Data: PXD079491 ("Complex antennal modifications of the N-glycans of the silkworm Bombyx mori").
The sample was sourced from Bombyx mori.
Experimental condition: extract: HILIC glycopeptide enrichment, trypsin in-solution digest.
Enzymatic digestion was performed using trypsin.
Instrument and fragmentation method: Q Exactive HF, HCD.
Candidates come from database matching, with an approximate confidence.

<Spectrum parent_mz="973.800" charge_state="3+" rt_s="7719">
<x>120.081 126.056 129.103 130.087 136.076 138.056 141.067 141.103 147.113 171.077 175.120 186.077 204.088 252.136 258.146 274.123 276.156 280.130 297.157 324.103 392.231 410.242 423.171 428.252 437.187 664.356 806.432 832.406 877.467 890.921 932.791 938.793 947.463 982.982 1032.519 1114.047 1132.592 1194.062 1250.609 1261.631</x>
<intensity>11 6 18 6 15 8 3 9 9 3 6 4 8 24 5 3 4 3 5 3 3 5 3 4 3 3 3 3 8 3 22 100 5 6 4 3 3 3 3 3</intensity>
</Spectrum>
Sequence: (+57.02)-EKLC(+57.02)YVALDFEQEMQTAAASTSLEK, 0.35
Annotated peaks: 147.113 y1; 276.156 y2; 664.356 y6; 806.432 y8; 877.467 y9; 428.252 b3; 129.103 y1-H2O; 130.087 y1-NH3; 258.146 y2-H2O; 297.157 b2-H2O; 410.242 b3-H2O; 832.406 b6-H2O; 423.171 int. C(+57.02)YV; 437.187 int. LC(+57.02)Y; 120.081 immonium F; 136.076 immonium Y